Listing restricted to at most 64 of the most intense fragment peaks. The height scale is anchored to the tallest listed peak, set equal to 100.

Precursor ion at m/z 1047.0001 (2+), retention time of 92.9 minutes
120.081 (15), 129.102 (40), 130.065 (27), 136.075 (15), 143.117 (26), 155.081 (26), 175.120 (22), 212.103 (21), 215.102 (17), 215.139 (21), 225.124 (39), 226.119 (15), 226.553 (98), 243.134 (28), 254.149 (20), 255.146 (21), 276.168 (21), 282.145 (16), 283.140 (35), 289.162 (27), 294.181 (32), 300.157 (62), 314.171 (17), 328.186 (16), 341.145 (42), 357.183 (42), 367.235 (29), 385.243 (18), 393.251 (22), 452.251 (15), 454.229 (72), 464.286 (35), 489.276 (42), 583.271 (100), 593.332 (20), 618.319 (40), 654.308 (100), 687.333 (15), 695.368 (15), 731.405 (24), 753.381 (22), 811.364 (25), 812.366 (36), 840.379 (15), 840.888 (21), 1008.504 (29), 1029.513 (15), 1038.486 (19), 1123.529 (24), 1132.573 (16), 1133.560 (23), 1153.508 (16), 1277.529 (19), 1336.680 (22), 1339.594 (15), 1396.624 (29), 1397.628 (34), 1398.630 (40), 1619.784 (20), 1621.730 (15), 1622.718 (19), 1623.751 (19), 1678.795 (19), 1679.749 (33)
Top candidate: ELGIGPGAGW(diox)DNYIESINR
Conf.: highly likely
Other possibilities: none
Modifications: dioxidation on W10
Elemental formula: C91H137N25O32
Calculated monoisotopic mass: 2091.9861 Da
Error: -0.2 ppm
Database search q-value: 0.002
Source protein: ABC-type dipeptide transport system, periplasmic component (Ferpe_0409, H9UAK6)
Residues the ladder does not order: E1-L2, P6-A8, G9-W10, N12-Y13, S16-I17
Ion assignments:
120.081 15 ?
129.102 40 ?
130.065 27 ?
136.075 15 Y immonium
143.117 26 ?
155.081 26 ?
175.120 22 y1
212.103 21 int. GPG
215.102 17 ?
215.139 21 a2
225.124 39 b2-H2O
226.119 15 int. PGA
226.553 98 ?
243.134 28 b2
254.149 20 ?
255.146 21 ?
276.168 21 ?
282.145 16 b3-H2O
283.140 35 int. GPGA
289.162 27 y2
294.181 32 ?
300.157 62 b3
314.171 17 ?
328.186 16 ?
341.145 42 ?
357.183 42 ?
367.235 29 ?
385.243 18 ?
393.251 22 ?
452.251 15 b5-H2O
454.229 72 ?
464.286 35 ?
489.276 42 y4
583.271 100 ?
593.332 20 ?
618.319 40 y5
654.308 100 ?
687.333 15 ?
695.368 15 b8
731.405 24 y6
753.381 22 ?
811.364 25 ?
812.366 36 y14++
840.379 15 ?
840.888 21 y15++
1008.504 29 y8
1029.513 15 ?
1038.486 19 precursor-NH3++
1123.529 24 y9
1132.573 16 ?
1133.560 23 ?
1153.508 16 ?
1277.529 19 ?
1336.680 22 ?
1339.594 15 ?
1396.624 29 ?
1397.628 34 ?
1398.630 40 y11
1619.784 20 ?
1621.730 15 ?
1622.718 19 ?
1623.751 19 y14
1678.795 19 ?
1679.749 33 ?

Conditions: Sample origin: Fervidobacterium pennivorans DSM 9078. The protease here was trypsin. Measurements were performed with Orbitrap Exploris 480 as the instrument.